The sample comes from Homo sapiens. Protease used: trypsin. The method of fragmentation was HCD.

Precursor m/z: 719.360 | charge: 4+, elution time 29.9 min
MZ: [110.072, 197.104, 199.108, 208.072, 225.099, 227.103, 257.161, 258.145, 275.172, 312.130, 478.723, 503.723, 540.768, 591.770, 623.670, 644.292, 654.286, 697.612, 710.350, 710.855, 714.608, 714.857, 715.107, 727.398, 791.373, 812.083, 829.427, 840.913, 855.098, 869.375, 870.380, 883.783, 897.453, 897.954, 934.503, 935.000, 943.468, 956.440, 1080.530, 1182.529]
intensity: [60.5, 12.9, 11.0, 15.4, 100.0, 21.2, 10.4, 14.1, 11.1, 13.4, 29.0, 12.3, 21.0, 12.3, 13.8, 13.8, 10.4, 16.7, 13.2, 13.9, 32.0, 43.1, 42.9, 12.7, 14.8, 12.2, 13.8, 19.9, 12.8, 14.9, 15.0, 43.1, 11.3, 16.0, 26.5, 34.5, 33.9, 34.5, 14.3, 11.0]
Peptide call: SHSENVSQHPLHVEVLHSEIMAHQK with an M+1 precursor
Confidence: 0.90
Modifications: none | Elemental formula: C123H193N39O39S | Monoisotopic mass: 2872.4039 Da | Protein: E3 ubiquitin-protein ligase UBR1 (UBR1, Q8IWV7) | Protein positions: 288-312 | Protein's organism: Homo sapiens | Precursor neutral mass: 2873.411 Da (M+1 peak) | Residues the ladder does not order: S1-H2, E4-V6, S7-Q8, P10-L11, H12-E14, S18-E19, I20-H23, Q24-K25
Peak identities: 275.172 is y2+ | 727.398 is y6+ | 943.468 is y8+ | 1080.530 is y9+ | 540.768 is y9++ | 829.427 is y14++ | 934.503 is y16++ | 883.783 is y23+++ | 225.099 is b2+ | 312.130 is b3+ | 654.286 is b6+ | 869.375 is b8+ | 503.723 is b9++ | 791.373 is b14++ | 840.913 is b15++ | 897.453 is b16++ | 257.161 is y2-H2O+ | 258.145 is y2-NH3+ | 197.104 is a2+ | 714.608 is parent-H2O++++ | 714.857 is parent-NH3++++ | 110.072 is immonium H | 715.107 is parent-NH3++++ 13C | 870.380 is b8+ 13C | 897.954 is b16++ 13C | 935.000 is y16++ 13C